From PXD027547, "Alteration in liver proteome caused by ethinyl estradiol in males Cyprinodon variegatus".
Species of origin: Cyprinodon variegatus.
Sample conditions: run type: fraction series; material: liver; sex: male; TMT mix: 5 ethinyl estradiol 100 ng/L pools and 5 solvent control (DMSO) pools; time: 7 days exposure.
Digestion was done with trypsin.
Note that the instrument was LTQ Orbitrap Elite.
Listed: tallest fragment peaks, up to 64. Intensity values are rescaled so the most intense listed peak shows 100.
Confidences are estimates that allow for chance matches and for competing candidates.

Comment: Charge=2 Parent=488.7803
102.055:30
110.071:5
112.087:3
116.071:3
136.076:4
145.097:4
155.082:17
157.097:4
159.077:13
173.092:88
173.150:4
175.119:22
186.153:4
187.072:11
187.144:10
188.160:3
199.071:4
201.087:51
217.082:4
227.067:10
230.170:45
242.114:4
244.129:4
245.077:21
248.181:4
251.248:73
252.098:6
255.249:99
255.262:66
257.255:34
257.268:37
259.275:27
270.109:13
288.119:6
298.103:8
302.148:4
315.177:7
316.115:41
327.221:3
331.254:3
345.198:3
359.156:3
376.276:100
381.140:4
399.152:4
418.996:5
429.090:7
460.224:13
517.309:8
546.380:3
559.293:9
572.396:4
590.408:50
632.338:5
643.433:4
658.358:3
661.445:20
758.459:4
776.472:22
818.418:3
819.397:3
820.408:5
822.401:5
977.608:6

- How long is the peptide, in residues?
  7 residues long.

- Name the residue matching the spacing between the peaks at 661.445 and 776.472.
  A gap of 115.027 fits aspartate (D), residue mass 115.027.

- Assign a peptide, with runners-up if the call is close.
  1. AEDATLK(tmt) (confidence 90%)

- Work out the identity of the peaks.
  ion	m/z
y1	376.276
y3	590.408
y4	661.445
y5	776.472
b2	201.087
b3	316.115
y3-H2O	572.396
y4-H2O	643.433
y5-H2O	758.459
b3-H2O	298.103
a2	173.092
a3	288.119
immonium E	102.055
cleaved tag	230.170